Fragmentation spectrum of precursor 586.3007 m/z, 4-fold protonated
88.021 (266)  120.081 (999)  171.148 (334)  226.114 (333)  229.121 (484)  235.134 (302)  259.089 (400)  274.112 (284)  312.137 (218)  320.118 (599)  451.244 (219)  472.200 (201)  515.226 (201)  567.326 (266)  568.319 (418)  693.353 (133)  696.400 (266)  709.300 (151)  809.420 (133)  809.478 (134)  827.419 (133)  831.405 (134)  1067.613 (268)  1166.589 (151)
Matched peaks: 120.081 -> immonium F; 320.118 -> b3; 567.326 -> y5; 809.478 -> y7; 831.405 -> b10
Top candidate: DGFVIAGGGGM[+15.9949]VVVEELEHALAR
Certainty: 0.60
Other contenders: none of these (0.40)
Observed mass: 2341.174 Da

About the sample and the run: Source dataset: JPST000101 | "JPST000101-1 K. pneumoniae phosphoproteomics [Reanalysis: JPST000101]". The sample comes from Klebsiella pneumoniae. Conditions of this sample: extract: phosphopeptide enrichment. The proteins underwent trypsin digestion. Which instrument? TripleTOF 5600.